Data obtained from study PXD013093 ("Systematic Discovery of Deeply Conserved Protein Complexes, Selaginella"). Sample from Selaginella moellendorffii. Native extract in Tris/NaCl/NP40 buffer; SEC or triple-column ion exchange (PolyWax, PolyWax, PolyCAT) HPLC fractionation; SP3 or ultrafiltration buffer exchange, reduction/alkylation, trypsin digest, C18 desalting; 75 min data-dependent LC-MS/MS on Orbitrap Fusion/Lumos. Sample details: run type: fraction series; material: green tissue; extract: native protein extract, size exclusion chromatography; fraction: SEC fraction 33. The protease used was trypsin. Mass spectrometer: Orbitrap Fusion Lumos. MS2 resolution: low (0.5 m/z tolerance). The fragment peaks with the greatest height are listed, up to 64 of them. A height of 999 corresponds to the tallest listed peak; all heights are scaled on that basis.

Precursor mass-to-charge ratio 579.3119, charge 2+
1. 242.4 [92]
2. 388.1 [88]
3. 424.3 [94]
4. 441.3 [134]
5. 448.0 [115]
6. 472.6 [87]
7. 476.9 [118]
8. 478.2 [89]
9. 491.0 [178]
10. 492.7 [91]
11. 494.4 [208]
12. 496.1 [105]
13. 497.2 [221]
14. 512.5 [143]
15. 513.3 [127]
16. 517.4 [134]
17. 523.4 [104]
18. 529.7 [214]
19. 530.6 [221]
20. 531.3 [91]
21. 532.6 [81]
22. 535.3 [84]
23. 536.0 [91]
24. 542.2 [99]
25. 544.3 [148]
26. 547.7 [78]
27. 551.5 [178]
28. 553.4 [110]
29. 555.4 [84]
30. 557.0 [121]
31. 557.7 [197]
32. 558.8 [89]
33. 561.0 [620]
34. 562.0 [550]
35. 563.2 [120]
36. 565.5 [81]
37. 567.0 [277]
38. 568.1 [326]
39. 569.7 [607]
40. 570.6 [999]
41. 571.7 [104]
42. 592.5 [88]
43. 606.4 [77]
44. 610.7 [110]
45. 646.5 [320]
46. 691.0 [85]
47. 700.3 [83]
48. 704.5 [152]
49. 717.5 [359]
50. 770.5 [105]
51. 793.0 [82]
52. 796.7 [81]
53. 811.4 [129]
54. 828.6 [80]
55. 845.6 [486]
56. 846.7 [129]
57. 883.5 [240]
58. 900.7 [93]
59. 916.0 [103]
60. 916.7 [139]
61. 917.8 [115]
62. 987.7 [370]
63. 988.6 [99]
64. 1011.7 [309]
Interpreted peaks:
- 570.6: p-H2O^2
- 845.6: y7
- 987.7: y9
- 717.5: y6
- 646.5: y5
- 1011.7: b10
- 494.4: b6-H2O or y9^2
- 512.5: b6
- 916.7: y8
- 517.4: y4
- 846.7: y7 isotope
- 770.5: b8
- 988.6: y9 isotope
- 242.4: b3
- 828.6: y7-NH3
Peptide: VAAAQAEELQK
P(correct): 99%
Formula: C49H84N14O18; Mass error: +0.4 ppm; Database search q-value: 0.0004; From protein: hydroxyethylthiazole kinase (SELMODRAFT_119740, D8RM94); Location: 91-101; Neutral mass: 1156.609 Da